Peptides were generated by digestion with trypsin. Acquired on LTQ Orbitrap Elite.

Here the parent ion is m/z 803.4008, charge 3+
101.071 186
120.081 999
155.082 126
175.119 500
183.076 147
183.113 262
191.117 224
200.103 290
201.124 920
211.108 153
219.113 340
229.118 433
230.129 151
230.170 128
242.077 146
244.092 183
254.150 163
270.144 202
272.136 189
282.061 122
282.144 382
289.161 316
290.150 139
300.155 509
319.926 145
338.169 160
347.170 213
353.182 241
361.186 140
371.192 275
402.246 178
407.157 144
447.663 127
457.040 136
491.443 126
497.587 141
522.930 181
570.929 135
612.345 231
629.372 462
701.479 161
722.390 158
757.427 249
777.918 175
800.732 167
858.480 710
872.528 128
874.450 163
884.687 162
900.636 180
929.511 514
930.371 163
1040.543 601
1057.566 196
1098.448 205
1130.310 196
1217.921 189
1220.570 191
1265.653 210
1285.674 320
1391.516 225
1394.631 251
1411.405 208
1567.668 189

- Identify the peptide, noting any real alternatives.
  EVAAFAQFGSDLDQATQNLLNR - 99%

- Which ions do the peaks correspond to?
  175.119 = y1, 289.161 = y2, 402.246 = y3, 629.372 = y5, 757.427 = y6, 858.480 = y7, 929.511 = y8, 1057.566 = y9, 1285.674 = y11, 229.118 = b2, 300.155 = b3, 371.192 = b4, 272.136 = y2-NH3, 612.345 = y5-NH3, 1040.543 = y9-NH3, 211.108 = b2-H2O, 282.144 = b3-H2O, 353.182 = b4-H2O, 201.124 = a2, 191.117 = internal AF-CO, 200.103 = internal AQ, 219.113 = internal AF, 244.092 = internal DQ, 290.150 = internal AAF, 347.170 = internal FAQ, 361.186 = internal AAFA, 407.157 = internal FGSD, 101.071 = imm Q, 120.081 = imm F

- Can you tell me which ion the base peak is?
  The annotation at m/z 120.081 is imm F, which stands for the immonium ion of phenylalanine.